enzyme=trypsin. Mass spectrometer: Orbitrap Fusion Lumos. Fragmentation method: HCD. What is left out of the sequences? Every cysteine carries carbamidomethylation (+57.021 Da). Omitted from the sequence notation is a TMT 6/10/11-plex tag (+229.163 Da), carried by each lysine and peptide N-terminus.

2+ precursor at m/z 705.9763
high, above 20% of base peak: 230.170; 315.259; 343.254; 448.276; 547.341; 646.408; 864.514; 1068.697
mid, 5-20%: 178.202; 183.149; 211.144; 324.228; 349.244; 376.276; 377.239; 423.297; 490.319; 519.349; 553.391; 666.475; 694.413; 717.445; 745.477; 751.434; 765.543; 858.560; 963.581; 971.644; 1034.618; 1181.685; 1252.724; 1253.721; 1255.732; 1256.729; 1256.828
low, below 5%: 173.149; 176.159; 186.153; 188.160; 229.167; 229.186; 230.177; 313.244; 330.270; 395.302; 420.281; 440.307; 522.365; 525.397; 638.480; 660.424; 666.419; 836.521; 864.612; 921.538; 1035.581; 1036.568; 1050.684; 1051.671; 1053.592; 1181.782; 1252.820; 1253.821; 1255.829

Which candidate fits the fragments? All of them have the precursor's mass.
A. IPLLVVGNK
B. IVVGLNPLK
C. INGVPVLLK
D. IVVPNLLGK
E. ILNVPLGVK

Pick A, IPLLVVGNK. The number of matched b and y ions is 14 for A, 3 for B, 3 for C, 3 for D and 3 for E.

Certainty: 99%
Marked peaks: 376.276 [y1], 490.319 [y2], 547.341 [y3], 646.408 [y4], 745.477 [y5], 858.560 [y6], 971.644 [y7], 1068.697 [y8], 343.254 [b1], 440.307 [b2], 553.391 [b3], 666.475 [b4], 765.543 [b5], 864.612 [b6], 1051.671 [y8-NH3], 315.259 [a1], 525.397 [a3], 638.480 [a4], 183.149 [internal-PL-CO], 211.144 [internal-PL], 324.228 [internal-PLL], 423.297 [internal-PLLV], 522.365 [internal-PLLVV], 230.170 [tag ion]
Likely interfering peptide: FAVFGLGNK [z=2] - 448.276 [b2], 660.424 [y4], 694.413 [b4], 717.445 [y5], 751.434 [b5], 864.514 [b6], 921.538 [b7], 963.581 [y7], 1034.618 [y8], 1035.581 [b8]